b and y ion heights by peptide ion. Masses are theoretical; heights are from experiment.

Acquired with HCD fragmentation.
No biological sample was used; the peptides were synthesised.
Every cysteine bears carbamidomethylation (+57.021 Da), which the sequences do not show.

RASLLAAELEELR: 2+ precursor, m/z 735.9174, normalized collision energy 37
175.119, 66 <y1> / 228.146, 3 <b2> / 288.203, 100 <y2> / 306.695, 1 <b6^2+> / 315.178, 4 <b3>
342.214, 5 <b7^2+> / 406.735, 6 <b8^2+> / 417.246, 24 <y3> / 428.262, 4 <b4> / 463.277, 3 <b9^2+>
527.798, 3 <b10^2+> / 541.346, 10 <b5> / 546.288, 4 <y4> / 612.383, 17 <b6> / 659.372, 30 <y5>
683.420, 16 <b7> / 788.415, 6 <y6> / 812.462, 62 <b8> / 859.452, 15 <y7> / 925.547, 16 <b9>
930.489, 30 <y8> / 1043.573, 21 <y9> / 1054.589, 37 <b10> / 1156.657, 19 <y10> / 1183.632, 57 <b11>
1243.689, 20 <y11> / 1296.716, 6 <b12> / 1314.726, 22 <y12>

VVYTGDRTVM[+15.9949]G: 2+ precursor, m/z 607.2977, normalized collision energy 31
199.144, 63 <b2> / 223.075, 24 <y2> / 362.207, 10 <b3> / 463.255, 3 <b4> / 508.229, 11 <y9^2+>
579.292, 7 <y5> / 694.319, 6 <y6> / 751.340, 49 <y7> / 852.388, 53 <y8> / 892.452, 4 <b8>
991.521, 14 <b9> / 1015.451, 100 <y9> / 1114.520, 5 <y10>

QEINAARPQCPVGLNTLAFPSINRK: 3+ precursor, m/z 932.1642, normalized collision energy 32
147.113, 3 <y1> / 258.108, 32 <b2> / 303.214, 3 <y2> / 357.716, 11 <y6^2+> / 371.193, 10 <b3>
417.257, 5 <y3> / 431.251, 6 <y7^2+> / 466.769, 2 <y8^2+> / 523.311, 2 <y9^2+> / 556.273, 3 <b5>
584.780, 8 <b10^2+> / 617.373, 9 <y5> / 627.310, 2 <b6> / 630.857, 2 <y11^2+> / 633.306, 4 <b11^2+>
682.841, 4 <b12^2+> / 687.399, 2 <y12^2+> / 711.351, 7 <b13^2+> / 714.426, 97 <y6> / 715.909, 2 <y13^2+>
767.893, 5 <b14^2+> / 783.411, 17 <b7> / 813.970, 3 <y15^2+> / 824.915, 4 <b15^2+> / 861.494, 56 <y7>
875.439, 6 <b16^2+> / 880.464, 4 <b8> / 931.981, 14 <b17^2+> / 932.531, 100 <y8> / 967.499, 3 <b18^2+>
1006.541, 4 <y18^2+> / 1008.522, 7 <b9> / 1045.615, 27 <y9> / 1084.591, 5 <y19^2+> / 1120.110, 8 <y20^2+>
1146.663, 20 <y10> / 1155.629, 8 <y21^2+> / 1168.553, 13 <b10> / 1189.618, 1 <b22^2+> / 1212.650, 20 <y22^2+>
1260.706, 29 <y11> / 1265.606, 1 <b11> / 1269.192, 21 <y23^2+> / 1324.690, 2 <b24^2+> / 1333.713, 4 <y24^2+>
1364.674, 12 <b12> / 1373.790, 3 <y12> / 1421.695, 5 <b13> / 1430.811, 17 <y13> / 1529.880, 1 <y14>
1534.779, 5 <b14> / 1626.933, 4 <y15> / 1648.822, 2 <b15>

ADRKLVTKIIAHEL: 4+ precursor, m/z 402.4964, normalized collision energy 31
132.102, 27 <y1> / 187.071, 7 <b2> / 236.137, 4 <b4^2+> / 291.666, 15 <y5^2+> / 292.679, 40 <b5^2+>
304.859, 4 <b8^3+> / 342.214, 23 <b6^2+> / 342.554, 14 <b9^3+> / 343.172, 9 <b3> / 348.208, 5 <y6^2+>
380.248, 3 <b10^3+> / 392.737, 14 <b7^2+> / 398.203, 56 <y3> / 412.255, 11 <y7^2+> / 449.614, 34 <b12^3+>
456.785, 100 <b8^2+> / 462.779, 18 <y8^2+> / 469.241, 80 <y4> / 471.267, 56 <b4> / 474.305, 5 <y12^3+>
492.628, 14 <b13^3+> / 512.313, 16 <y9^2+> / 512.647, 14 <y13^3+> / 513.327, 42 <b9^2+> / 568.856, 4 <y10^2+>
569.869, 6 <b10^2+> / 582.325, 76 <y5> / 584.352, 28 <b5> / 605.388, 17 <b11^2+> / 673.917, 14 <b12^2+>
683.420, 31 <b6> / 695.409, 24 <y6> / 768.467, 6 <y13^2+> / 823.504, 3 <y7> / 912.562, 4 <b8>